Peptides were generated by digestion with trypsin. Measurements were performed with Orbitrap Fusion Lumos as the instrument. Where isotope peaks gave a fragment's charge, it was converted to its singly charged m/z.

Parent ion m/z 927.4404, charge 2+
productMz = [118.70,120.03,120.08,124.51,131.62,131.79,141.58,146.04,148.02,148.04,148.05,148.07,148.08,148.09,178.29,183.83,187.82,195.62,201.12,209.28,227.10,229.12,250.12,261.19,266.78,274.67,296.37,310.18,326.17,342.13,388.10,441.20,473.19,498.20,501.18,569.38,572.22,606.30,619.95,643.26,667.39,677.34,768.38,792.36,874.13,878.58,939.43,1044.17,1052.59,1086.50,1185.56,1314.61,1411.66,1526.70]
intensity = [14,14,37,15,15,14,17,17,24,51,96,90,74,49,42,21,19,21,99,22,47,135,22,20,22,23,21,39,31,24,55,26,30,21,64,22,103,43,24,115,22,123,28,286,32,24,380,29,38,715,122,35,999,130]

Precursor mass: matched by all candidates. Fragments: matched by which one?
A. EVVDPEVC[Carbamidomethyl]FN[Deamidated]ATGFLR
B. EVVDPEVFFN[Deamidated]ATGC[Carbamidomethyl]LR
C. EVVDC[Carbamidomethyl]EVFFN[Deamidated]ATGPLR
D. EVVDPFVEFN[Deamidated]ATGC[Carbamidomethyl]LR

Answer: B, EVVDPEVFFN[Deamidated]ATGC[Carbamidomethyl]LR. Compare the matched b and y ions: 7 for A, 11 for B, 3 for C and 8 for D.

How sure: 99%
Ion assignments: 120.08 immonium F, 201.12 a(2), 227.10 internal-PE, 229.12 b(2), 310.18 b(3)-H2O, 326.17 internal-PEV, 342.13 internal-DPE, 441.20 internal-VDPE, 606.30 y(5), 677.34 y(6), 768.38 b(7), 792.36 y(7), 939.43 y(8), 1086.50 y(9), 1185.56 y(10), 1314.61 y(11), 1411.66 y(12), 1526.70 y(13)